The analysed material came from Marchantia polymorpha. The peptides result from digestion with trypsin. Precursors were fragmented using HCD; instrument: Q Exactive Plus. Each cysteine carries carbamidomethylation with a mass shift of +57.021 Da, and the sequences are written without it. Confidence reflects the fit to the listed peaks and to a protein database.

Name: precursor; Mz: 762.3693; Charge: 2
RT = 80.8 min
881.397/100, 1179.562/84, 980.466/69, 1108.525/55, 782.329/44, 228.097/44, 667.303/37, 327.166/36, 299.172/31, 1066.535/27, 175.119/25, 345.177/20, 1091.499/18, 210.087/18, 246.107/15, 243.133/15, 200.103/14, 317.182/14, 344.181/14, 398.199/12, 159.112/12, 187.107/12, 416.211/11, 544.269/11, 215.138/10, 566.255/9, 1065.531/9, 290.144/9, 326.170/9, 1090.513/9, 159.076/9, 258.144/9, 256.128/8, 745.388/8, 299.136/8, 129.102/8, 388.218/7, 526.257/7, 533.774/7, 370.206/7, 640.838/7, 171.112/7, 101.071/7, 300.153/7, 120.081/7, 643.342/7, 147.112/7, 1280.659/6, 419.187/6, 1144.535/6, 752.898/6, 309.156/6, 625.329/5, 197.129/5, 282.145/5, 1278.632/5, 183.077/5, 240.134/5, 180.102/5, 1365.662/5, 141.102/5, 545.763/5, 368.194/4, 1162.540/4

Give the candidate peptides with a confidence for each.
ASSVAQVVN(+0.98)TFEDR - confident

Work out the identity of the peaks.
101.071	imm. Q
120.081	imm. F
159.076	b2+
159.112	internal SV-CO
171.112	internal VA
175.119	y1+
187.107	internal SV
200.103	internal AQ
228.097	b3-H2O+
240.134	internal SVA-H2O
246.107	b3+
258.144	internal SVA
290.144	y2+
299.172	internal VAQ
317.182	a4+
327.166	b4-H2O+
345.177	b4+
388.218	a5+
398.199	b5-H2O+
416.211	b5+
419.187	y3+
526.257	b6-H2O+
544.269	b6+
545.763	y9-H2O++
566.255	y4+
625.329	b7-H2O+
643.342	b7+
667.303	y5+
782.329	y6+
881.397	y7+
980.466	y8+
1090.513	y9-H2O+
1091.499	y9-NH3+
1108.525	y9+
1162.540	y10-NH3+
1179.562	y10+
1278.632	y11+
1365.662	y12+

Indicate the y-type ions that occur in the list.
y1, y2, y3, y4, y5, y6, y7, y8, y9, y10, y11 and y12.

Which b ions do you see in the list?
b2, b3, b4, b5, b6 and b7.

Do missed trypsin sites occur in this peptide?
Zero missed sites.